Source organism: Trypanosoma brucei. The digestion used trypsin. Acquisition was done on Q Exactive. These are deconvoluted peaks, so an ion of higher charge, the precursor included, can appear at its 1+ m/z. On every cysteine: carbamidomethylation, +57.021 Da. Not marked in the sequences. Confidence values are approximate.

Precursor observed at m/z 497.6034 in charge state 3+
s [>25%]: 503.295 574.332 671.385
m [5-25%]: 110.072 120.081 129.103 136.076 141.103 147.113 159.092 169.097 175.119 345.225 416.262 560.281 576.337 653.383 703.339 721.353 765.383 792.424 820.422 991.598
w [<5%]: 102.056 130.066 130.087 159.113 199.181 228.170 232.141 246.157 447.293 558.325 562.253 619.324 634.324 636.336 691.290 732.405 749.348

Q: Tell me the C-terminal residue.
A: It is arginine (R).

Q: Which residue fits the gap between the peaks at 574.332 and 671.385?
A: The residue mass of proline (P) is 97.053, which matches the gap of 97.053.

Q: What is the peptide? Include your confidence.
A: VKFN[+0.9840]GSSVPASAIGR, 0.90

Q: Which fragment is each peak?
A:
  671.385 y7
  503.295 y5
  574.332 y6
  141.103 internal-PA-CO
  721.353 b7
  169.097 internal-PA
  120.081 imm. F
  703.339 b7-H2O
  175.119 y1
  416.262 y4
  820.422 b8
  345.225 y3
  792.424 a8
  232.141 y2
  228.170 b2
  634.324 b6

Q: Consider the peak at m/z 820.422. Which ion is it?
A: Peak m/z 820.422 -> b8: the first 8 residues (VKFNGSSV), charge 1+.

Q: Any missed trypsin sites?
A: No cut occurred after K2, so the count is 1.

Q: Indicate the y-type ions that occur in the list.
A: y1, y2, y3, y4, y5, y6 and y7.